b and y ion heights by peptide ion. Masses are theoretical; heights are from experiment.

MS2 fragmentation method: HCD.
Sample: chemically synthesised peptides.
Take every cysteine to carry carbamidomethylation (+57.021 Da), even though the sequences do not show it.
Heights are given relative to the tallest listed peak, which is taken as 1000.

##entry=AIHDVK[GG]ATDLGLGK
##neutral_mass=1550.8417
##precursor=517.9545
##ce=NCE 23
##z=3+
ProductMz    INTENSITY    ion
--------------------------------------
147.113      50           y1
185.128      110          b2
204.134      150          y2
317.218      50           y3
322.187      140          b3
352.203      120          y7++
374.240      310          y4
387.721      50           y8++
389.714      880          b6++
425.233      820          b7++
437.214      210          b4
475.756      400          b8++
487.324      390          y5
508.790      290          y9++
533.270      300          b9++
536.283      360          b5
558.325      170          y10++
589.812      140          b10++
602.351      580          y6
615.838      150          y11++
618.323      80           b11++
674.865      90           b12++
684.367      840          y12++
703.398      1000         y7
740.910      40           y13++
774.436      820          y8
778.421      90           b6
849.458      70           b7
950.505      10           b8
1065.532     10           b9

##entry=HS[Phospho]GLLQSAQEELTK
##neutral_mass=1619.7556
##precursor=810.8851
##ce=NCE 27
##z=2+
ProductMz    INTENSITY    ion
--------------------------------------
147.113      380          y1
248.160      740          y2
305.065      780          b2
361.245      360          y3
475.170      630          b4
490.287      500          y4
566.245      140          b10++
588.254      690          b5
619.330      270          y5
630.766      180          b11++
716.313      740          b6
737.832      140          b13++
747.388      320          y6
803.345      140          b7
818.425      310          y7
874.382      160          b8
905.457      1000         y8
1002.440     280          b9
1033.516     880          y9
1131.483     180          b10
1146.600     720          y10
1260.526     300          b11
1316.706     640          y12
1373.610     370          b12
1483.704     170          y13

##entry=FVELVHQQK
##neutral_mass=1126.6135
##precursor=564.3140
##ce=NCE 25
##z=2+
ProductMz    INTENSITY    ion
--------------------------------------
147.113      60           y1
247.144      470          b2
275.171      40           y2
376.187      250          b3
376.724      30           y6++
403.230      100          y3
441.246      360          y7++
489.271      180          b4
490.780      250          y8++
540.289      410          y4
588.339      70           b5
639.357      330          y5
725.398      100          b6
752.441      350          y6
853.457      70           b7
881.484      1000         y7
980.552      50           y8
981.515      90           b8

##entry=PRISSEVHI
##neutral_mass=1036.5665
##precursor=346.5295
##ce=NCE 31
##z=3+
ProductMz    INTENSITY    ion
--------------------------------------
127.584      40           b2++
132.102      120          y1
184.126      40           b3++
227.642      50           b4++
254.161      1000         b2
269.161      690          y2
367.245      100          b3
368.229      120          y3
385.214      70           b7++
454.277      90           b4
497.272      30           y4
541.309      130          b5
584.304      60           y5
670.352      490          b6
671.336      180          y6
769.420      90           b7

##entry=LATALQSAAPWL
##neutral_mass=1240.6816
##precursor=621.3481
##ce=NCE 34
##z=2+
ProductMz    INTENSITY    ion
--------------------------------------
132.102      440          y1
185.128      240          b2
286.176      180          b3
318.181      360          y2
357.213      160          b4
415.234      1000         y3
470.297      100          b5
486.271      110          y4
756.425      80           b8
827.462      120          b9

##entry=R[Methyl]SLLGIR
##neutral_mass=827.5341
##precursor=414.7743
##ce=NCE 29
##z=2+
ProductMz    INTENSITY    ion
--------------------------------------
175.119      1000         y1
271.176      100          b5++
345.224      100          y3
371.240      100          b3
458.309      130          y4
484.324      250          b4
541.346      900          b5
571.393      260          y5
654.430      550          b6
658.425      690          y6

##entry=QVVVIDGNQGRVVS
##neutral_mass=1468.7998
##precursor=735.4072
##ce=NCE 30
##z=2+
ProductMz    INTENSITY    ion
--------------------------------------
205.118      30           y2
228.134      710          b2
327.203      630          b3
426.271      220          b4
460.288      20           y4
517.309      130          y5
539.355      40           b5
583.817      30           b11++
633.352      40           b12++
645.368      50           y6
711.404      50           b7
759.411      90           y7
816.432      650          y8
931.459      1000         y9
1044.543     900          y10
1143.612     690          y11
1166.628     20           b11
1242.680     720          y12

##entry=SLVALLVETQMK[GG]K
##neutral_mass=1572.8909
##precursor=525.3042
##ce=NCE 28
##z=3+
ProductMz    INTENSITY    ion
--------------------------------------
147.113      230          y1
201.123      1000         b2
300.192      260          b3
371.229      130          b4
375.202      90           y5++
389.251      150          y2
484.313      180          b5
489.258      160          y7++
520.291      260          y3
545.800      250          y8++
597.397      140          b6
602.342      260          y9++
637.860      480          y10++
648.350      220          y4
687.395      850          y11++
696.465      60           b7
749.397      590          y5
878.440      930          y6
977.508      580          y7
1090.593     310          y8

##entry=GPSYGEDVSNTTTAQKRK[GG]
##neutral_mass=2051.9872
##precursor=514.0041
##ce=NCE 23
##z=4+
ProductMz    INTENSITY    ion
--------------------------------------
155.081      30           b2
242.114      30           b3
349.868      10           y8+++
372.727      10           y5++
387.883      20           y9+++
405.177      30           b4
416.893      80           y10+++
423.251      80           y6++
449.916      20           y11+++
462.198      20           b5
473.775      270          y7++
488.258      10           y12+++
524.299      330          y8++
531.273      10           y13+++
581.320      560          y9++
591.241      50           b6
604.634      10           y15+++
624.836      1000         y10++
633.645      20           y16+++
674.371      50           y11++
706.268      540          b7
805.336      150          b8
824.916      20           y14++
892.368      30           b9
1006.411     20           b10

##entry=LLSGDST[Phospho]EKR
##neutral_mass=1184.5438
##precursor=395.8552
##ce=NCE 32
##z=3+
ProductMz    INTENSITY    ion
--------------------------------------
175.119      1000         y1
227.175      360          b2
303.214      890          y2
408.168      160          y6++
432.257      610          y3
436.679      350          y7++
480.195      600          y8++
872.351      180          y7
959.383      170          y8